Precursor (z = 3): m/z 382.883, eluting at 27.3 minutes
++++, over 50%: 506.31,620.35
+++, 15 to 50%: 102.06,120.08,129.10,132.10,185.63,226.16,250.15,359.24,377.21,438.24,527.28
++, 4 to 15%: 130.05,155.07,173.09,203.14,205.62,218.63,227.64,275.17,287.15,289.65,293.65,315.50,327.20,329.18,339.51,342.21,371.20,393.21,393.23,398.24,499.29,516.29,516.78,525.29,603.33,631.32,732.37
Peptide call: PKTAENFRAL (99%)
Modifications: none
Calculated mass: 1145.6193 Da
Bond coverage: 9 of 9
Ion assignments: 132.10 -> y1 +L, 203.14 -> y2 +A, 359.24 -> y3 +R, 506.31 -> y4 +F, 620.35 -> y5 +N, 525.29 -> y9^2, 226.16 -> b2 +PK, 327.20 -> b3 +T, 398.24 -> b4 +A, 527.28 -> b5 +E, 342.21 -> y3-NH3, 603.33 -> y5-NH3, 732.37 -> y6-NH3, 516.78 -> y9-NH3^2, 499.29 -> a5, 377.21 -> parent-NH3^3, 173.09 -> int TA, 102.06 -> immonium E, 120.08 -> immonium F

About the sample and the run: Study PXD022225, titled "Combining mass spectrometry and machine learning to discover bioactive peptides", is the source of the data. Taxonomy: Mus musculus. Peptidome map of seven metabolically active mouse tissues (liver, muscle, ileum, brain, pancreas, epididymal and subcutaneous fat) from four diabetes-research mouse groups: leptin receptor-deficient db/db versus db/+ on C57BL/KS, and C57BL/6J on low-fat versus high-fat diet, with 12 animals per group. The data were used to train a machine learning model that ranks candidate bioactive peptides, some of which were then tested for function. The sample: material: brain; strain: C57BL/KS; genotype: Lepr db/+; health: lean control; time: age 15 weeks. These peptides were analyzed without prior protease digestion. Precursors were fragmented using HCD.